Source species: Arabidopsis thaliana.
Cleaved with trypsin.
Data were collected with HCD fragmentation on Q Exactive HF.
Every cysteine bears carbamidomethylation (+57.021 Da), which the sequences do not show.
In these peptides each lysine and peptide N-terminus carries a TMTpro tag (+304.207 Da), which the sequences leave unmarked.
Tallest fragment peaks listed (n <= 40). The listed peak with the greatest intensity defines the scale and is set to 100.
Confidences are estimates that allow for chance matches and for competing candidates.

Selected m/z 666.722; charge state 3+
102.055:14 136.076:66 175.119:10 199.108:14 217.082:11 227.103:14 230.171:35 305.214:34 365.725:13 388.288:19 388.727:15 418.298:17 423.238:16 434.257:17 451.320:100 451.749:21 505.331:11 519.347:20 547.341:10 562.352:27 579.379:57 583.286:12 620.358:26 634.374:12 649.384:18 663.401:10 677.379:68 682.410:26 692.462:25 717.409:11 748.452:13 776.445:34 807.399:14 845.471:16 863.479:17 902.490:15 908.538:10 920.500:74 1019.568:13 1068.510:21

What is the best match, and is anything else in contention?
{"SLDGVSGVASEIQK": "probable"}

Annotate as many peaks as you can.
- immonium E, 102.06
- internal SE, 217.08
- intact tag, 305.21
- y1, 451.32
- b2, 505.33
- y2-NH3, 562.35
- y2, 579.38
- b3, 620.36
- a4, 649.38
- b4, 677.38
- y3, 692.46
- a5, 748.45
- b5, 776.45
- b6-H2O, 845.47
- b6, 863.48
- b7-H2O, 902.49
- y5, 908.54
- b7, 920.50
- b8, 1019.57

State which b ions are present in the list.
b2, b3, b4, b5, b6, b7 and b8.